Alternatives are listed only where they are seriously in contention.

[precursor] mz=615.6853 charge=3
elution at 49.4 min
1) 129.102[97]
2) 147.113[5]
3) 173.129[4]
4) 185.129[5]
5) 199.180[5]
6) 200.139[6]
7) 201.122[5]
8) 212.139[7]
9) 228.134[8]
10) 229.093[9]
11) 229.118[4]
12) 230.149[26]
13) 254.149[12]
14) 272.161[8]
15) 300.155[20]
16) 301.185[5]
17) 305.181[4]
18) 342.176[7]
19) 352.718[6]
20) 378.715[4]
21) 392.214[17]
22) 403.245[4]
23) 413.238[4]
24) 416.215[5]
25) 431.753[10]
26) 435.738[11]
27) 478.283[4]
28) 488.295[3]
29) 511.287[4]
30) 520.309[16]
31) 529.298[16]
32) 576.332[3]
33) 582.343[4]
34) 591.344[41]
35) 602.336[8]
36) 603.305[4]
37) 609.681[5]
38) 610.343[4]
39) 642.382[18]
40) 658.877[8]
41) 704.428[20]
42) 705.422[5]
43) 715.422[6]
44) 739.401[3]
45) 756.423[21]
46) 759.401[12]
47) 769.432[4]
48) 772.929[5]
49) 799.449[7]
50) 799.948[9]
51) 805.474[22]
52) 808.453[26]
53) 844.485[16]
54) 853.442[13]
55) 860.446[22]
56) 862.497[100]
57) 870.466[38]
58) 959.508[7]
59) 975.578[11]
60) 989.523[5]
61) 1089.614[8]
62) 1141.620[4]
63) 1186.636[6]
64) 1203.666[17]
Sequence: TKADLINNLGTIAKSGTK, 99%
Bond coverage: 16 of 17
Neutral mass: 1844.034 Da
Order not shown by the fragments: T1-K2
Peak labels: 862.497 = y9, 129.102 = y1-H2O, 591.344 = y6, 870.466 = b8, 808.453 = y16^2+, 230.149 = b2, 805.474 = y8, 756.423 = b7, 704.428 = y7, 300.155 = internal ADL, 642.382 = b6, 392.214 = y4, 1203.666 = y12, 520.309 = y5, 844.485 = y9-H2O, 529.298 = b5, 853.442 = b8-NH3, 254.149 = internal LGT-H2O, 975.578 = y10, 435.738 = b8^2+, 431.753 = y9^2+, 229.093 = internal NN, 799.948 = y16-NH3^2+, 272.161 = internal LGT, 658.877 = y13^2+, 228.134 = internal IN, 602.336 = y12^2+, 799.449 = b16^2+, 212.139 = b2-H2O, 342.176 = internal INN, 1186.636 = y12-NH3, 352.718 = y7^2+, 200.139 = internal KA, 715.422 = y14^2+, 416.215 = b4, 301.185 = b3, 201.122 = internal DL-CO, 609.681 = precursor-H2O^3+, 772.929 = y15^2+, 147.113 = y1, 185.129 = internal IA, 305.181 = y3, 1141.620 = b11, 511.287 = b5-H2O, 229.118 = internal DL, 413.238 = internal ADLI, 403.245 = y8^2+, 378.715 = b7^2+, 488.295 = y10^2+, 739.401 = b7-NH3

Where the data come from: Origin (species): Homo sapiens. Dissociation method: HCD.